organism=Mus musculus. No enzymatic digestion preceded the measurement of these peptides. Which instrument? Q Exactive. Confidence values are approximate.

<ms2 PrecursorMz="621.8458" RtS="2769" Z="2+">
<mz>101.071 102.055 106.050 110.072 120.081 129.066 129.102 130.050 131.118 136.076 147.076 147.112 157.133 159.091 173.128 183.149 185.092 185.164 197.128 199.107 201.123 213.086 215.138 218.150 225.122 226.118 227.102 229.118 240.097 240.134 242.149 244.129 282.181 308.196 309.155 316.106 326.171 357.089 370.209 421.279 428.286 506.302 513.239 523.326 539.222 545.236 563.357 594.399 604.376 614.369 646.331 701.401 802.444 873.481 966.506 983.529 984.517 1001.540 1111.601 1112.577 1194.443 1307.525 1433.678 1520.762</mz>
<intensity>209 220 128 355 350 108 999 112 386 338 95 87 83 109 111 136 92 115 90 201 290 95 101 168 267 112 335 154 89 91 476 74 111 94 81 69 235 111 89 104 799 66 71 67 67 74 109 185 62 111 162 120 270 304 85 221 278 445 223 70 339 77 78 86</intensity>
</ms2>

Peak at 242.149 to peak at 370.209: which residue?
A gap of 128.060 fits glutamine (Q), residue mass 128.059.

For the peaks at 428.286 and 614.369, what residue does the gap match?
The gap comes to 186.083. The residue that fits is tryptophan (W), residue mass 186.079.

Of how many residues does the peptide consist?
11 residues.

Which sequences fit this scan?
LQQATSWPLAK (99%)

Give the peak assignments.
129.102 = y1-H2O | 428.286 = y4 | 242.149 = b2 | 1001.540 = y9 | 873.481 = y8 | 201.123 = y2-NH3 | 984.517 = y9-NH3 | 802.444 = y7 | 225.122 = b2-NH3 | 983.529 = y9-H2O | 101.071 = immonium Q | 218.150 = y2 | 701.401 = y6 | 614.369 = y5 | 282.181 = PLA internal | 159.091 = immonium W | 370.209 = b3 | 147.112 = y1 | 1112.577 = y10-NH3

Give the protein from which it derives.
BPI fold-containing family A member 2 (Bpifa2, P07743), residues 53 to 63.